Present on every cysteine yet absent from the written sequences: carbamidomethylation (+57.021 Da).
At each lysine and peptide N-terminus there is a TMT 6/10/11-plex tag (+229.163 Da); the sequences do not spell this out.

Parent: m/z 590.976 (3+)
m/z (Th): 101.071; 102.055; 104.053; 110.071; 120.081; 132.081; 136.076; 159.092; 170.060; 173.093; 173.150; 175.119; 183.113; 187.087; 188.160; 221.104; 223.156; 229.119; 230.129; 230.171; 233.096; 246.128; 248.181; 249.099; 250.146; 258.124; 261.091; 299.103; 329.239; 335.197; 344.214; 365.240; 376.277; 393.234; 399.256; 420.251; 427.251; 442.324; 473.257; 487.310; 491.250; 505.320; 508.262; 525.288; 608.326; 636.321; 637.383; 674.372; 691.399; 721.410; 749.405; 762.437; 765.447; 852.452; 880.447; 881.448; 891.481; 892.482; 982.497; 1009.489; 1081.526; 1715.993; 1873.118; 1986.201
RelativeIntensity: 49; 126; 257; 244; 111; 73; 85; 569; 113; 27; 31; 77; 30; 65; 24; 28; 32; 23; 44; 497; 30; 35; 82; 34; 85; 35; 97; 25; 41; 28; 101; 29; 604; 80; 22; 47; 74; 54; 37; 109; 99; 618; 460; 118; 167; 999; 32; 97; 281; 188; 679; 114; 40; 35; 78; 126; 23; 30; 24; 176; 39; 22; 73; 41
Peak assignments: 376.277: y1 +K, 505.320: y2 +E, 691.399: y3 +W, 762.437: y4 +A, 891.481: y5 +E, 393.234: b1 +Y, 508.262: b2 +D, 636.321: b3 +Q, 749.405: b4 +L, 880.447: b5 +M, 1009.489: b6 +E, 487.310: y2-H2O, 674.372: y3-NH3, 365.240: a1, 608.326: a3, 721.410: a4, 852.452: a5, 230.129: int(AW-CO), 233.096: int(ME-CO), 258.124: int(AW), 261.091: int(ME), 101.071: imm. Q, 102.055: imm. E, 104.053: imm. M, 136.076: imm. Y, 159.092: imm. W, 230.171: cleaved tag
Leading candidate: YDQLMEAWEK
Confidence: almost certain
Monoisotopic mass: 1769.9064 Da
Cleavages seen: 9 of 9
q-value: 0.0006
Neutral mass: 1769.906 Da
Order not shown by the fragments: none

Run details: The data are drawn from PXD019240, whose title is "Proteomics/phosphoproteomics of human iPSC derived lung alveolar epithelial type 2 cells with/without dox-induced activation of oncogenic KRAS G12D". Source species: Homo sapiens. Experimental condition: strain: iPSC line with NKX2-1 GFP and SFTPC tdTomato reporters; material: iPSC-derived alveolar epithelial type 2 cells; genotype: doxycycline-inducible KRAS G12D in AAVS1; extract: whole proteome; tmt mix: doxycycline vs vehicle. Enzyme used for proteolysis: trypsin. The instrument used was Q Exactive HF-X. These are deconvoluted peaks, so an ion of higher charge, the precursor included, can appear at its 1+ m/z.